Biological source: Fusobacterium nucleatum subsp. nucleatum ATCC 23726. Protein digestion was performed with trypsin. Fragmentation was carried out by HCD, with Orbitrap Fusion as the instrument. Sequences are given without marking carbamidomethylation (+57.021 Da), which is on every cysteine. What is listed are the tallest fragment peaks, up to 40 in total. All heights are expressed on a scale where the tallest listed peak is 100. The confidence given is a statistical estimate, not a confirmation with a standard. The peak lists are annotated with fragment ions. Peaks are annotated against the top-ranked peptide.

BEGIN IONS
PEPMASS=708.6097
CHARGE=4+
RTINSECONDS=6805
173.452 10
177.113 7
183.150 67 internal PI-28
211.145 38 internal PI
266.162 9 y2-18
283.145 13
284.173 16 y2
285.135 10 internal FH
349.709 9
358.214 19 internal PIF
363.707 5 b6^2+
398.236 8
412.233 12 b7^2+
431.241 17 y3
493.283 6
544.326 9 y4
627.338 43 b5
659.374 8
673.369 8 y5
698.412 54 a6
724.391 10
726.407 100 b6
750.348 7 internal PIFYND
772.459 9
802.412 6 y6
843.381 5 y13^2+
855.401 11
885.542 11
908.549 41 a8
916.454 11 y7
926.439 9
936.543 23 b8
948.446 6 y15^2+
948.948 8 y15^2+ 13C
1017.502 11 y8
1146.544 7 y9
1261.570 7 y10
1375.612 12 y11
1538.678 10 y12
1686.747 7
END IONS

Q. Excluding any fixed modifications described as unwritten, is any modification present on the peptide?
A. No, nothing to report.

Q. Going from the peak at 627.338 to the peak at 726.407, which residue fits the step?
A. Spacing 99.069 -> valine (V), residue mass 99.068.

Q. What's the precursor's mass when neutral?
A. By the relation M = (m/z − 1.00728) × 4, M is 2830.410 Da.

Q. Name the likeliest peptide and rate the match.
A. QRVWGVPIPIFYNDETNEEIFHK, very strong

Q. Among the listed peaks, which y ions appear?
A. y2, y3, y4, y5, y6, y7, y8, y9, y10, y11, y12, y13 and y15.

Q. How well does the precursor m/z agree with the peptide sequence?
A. Against the calculated m/z of 708.6092, the error is +0.6 ppm.

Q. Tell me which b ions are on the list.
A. b5, b6, b7 and b8.